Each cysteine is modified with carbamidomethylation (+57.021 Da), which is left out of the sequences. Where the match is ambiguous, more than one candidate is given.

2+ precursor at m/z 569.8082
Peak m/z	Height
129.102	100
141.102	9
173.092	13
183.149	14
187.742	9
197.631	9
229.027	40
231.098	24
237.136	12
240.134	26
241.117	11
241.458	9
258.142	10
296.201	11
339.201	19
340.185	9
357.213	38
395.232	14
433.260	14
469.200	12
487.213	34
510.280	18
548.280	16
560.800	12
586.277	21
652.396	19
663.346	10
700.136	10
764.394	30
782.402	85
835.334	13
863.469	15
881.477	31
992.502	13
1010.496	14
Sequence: KEVPVVHTET
Conf.: firm
PTMs: none
Chemical formula: C50H83N13O17
Theoretical neutral mass: 1137.6030 Da
Precursor mass error: -1.0 ppm
Backbone bonds with an ion: 7 of 9
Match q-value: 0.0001
Protein: Band 4.1-like protein 3 (EPB41L3, Q9Y2J2)
Residues: 973-982
Residues whose order the peaks leave open: P4-V5, T8-E9
Peak annotations:
m/z 231.098: y2-18
m/z 240.134: b2-18
m/z 241.117: b2-17
m/z 258.142: b2
m/z 339.201: b3-18
m/z 340.185: b3-17
m/z 357.213: b3
m/z 395.232: b7(2+)
m/z 469.200: y4-18
m/z 487.213: y4
m/z 510.280: b9(2+)
m/z 560.800: precursor-18(2+)
m/z 586.277: y5
m/z 652.396: b6
m/z 663.346: internal-PVVHTE
m/z 764.394: y7-18
m/z 782.402: y7
m/z 863.469: y8-18
m/z 881.477: y8
m/z 992.502: y9-18
m/z 1010.496: y9

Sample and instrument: The sample was taken from Homo sapiens. Recorded for this sample: material: frontal cortex; clinical group: Alzheimer's disease. Enzymatic digestion was performed using Lys-N. The mass spectrometer used was Orbitrap Eclipse, with HCD as the fragmentation method.